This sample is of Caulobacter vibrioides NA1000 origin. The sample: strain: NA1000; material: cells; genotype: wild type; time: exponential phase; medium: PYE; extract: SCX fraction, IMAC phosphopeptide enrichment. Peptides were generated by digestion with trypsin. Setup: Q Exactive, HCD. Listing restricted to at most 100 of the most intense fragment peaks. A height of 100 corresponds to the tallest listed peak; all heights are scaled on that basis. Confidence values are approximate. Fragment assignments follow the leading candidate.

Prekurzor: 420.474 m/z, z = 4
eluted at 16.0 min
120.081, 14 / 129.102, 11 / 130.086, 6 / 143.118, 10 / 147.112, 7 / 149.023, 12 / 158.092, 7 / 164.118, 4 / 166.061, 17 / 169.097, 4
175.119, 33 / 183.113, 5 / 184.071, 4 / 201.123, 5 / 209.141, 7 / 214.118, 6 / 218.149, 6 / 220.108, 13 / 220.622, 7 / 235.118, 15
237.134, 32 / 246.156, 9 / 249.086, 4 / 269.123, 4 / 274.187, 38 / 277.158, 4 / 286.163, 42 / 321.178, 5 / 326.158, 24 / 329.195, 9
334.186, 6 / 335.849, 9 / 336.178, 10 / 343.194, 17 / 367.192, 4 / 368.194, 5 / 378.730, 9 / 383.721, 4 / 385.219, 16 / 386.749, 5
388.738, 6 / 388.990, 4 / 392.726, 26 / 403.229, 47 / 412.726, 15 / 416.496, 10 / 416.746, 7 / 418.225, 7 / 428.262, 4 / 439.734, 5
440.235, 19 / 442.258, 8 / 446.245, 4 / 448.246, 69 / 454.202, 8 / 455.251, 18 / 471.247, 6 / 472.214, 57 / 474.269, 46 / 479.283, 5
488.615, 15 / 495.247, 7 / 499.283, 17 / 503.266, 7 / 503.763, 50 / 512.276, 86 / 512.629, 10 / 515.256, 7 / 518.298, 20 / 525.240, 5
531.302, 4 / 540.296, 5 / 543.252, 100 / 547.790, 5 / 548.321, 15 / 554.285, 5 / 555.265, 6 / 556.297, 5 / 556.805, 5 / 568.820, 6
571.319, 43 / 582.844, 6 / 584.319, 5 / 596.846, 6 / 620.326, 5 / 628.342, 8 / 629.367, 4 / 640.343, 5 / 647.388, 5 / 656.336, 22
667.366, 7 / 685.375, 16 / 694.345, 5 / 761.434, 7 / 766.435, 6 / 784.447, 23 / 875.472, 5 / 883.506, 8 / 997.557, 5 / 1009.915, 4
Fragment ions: 175.119 (y1), 246.156 (y2), 440.235 (y4), 220.622 (y4²⁺), 555.265 (y5), 412.726 (y7²⁺), 448.246 (y8²⁺), 512.276 (y9²⁺), 568.820 (y10²⁺), 403.229 (y11³⁺), 472.214 (b4), 543.252 (b5), 656.336 (b6), 620.326 (b11²⁺), 158.092 (y1-NH3), 439.734 (y8-NH3²⁺), 503.266 (y9-H2O²⁺), 503.763 (y9-NH3²⁺), 269.123 (b2-NH3), 454.202 (b4-H2O), 525.240 (b5-H2O), 329.195 (a3), 515.256 (a5), 628.342 (a6), 385.219 (LRD internal)
Possible peptides:
  ERADALQALRDGHAR (high)
Molecular formula: C68H115N27O23 | Share of listed intensity explained: 44% | Cleavages seen: 9 of 14 | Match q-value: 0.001 | Precursor neutral mass: 1677.867 Da | Order not fixed by the main ion series: E1-D4, L9-R10, G12-H13